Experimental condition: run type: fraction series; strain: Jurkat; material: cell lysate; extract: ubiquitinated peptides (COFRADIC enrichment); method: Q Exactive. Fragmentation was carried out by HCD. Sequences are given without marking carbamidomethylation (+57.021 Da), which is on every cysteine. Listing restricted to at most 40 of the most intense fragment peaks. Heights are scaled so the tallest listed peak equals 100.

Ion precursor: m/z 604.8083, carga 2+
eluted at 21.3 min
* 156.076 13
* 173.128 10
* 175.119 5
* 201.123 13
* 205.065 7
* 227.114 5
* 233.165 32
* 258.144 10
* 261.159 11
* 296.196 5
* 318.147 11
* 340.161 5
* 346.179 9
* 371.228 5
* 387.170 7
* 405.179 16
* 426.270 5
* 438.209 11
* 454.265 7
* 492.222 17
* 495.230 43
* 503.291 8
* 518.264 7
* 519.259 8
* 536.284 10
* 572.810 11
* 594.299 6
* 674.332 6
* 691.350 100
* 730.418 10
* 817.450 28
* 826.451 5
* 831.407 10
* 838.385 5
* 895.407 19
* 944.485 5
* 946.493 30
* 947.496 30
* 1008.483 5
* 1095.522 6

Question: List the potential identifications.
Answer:
1. ISLGM[+15.9949]PVGPNAH: 0.99

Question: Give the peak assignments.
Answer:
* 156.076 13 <y1>
* 173.128 10 <a2>
* 175.119 5 <unassigned>
* 201.123 13 <b2>
* 205.065 7 <int(GM[+15.9949])>
* 227.114 5 <y2>
* 233.165 32 <unassigned>
* 258.144 10 <int(SLG)>
* 261.159 11 <unassigned>
* 296.196 5 <b3-18>
* 318.147 11 <int(LGM[+15.9949])>
* 340.161 5 <int(GPNA)>
* 346.179 9 <y7(2+)>
* 371.228 5 <b4>
* 387.170 7 <unassigned>
* 405.179 16 <int(SLGM[+15.9949])>
* 426.270 5 <unassigned>
* 438.209 11 <y4>
* 454.265 7 <b5-64>
* 492.222 17 <unassigned>
* 495.230 43 <y5>
* 503.291 8 <unassigned>
* 518.264 7 <b5>
* 519.259 8 <unassigned>
* 536.284 10 <int(PVGPNA)>
* 572.810 11 <precursor-64(2+)>
* 594.299 6 <y6>
* 674.332 6 <unassigned>
* 691.350 100 <y7>
* 730.418 10 <unassigned>
* 817.450 28 <unassigned>
* 826.451 5 <unassigned>
* 831.407 10 <y9-64>
* 838.385 5 <y8>
* 895.407 19 <y9>
* 944.485 5 <unassigned>
* 946.493 30 <unassigned>
* 947.496 30 <unassigned>
* 1008.483 5 <y10>
* 1095.522 6 <y11>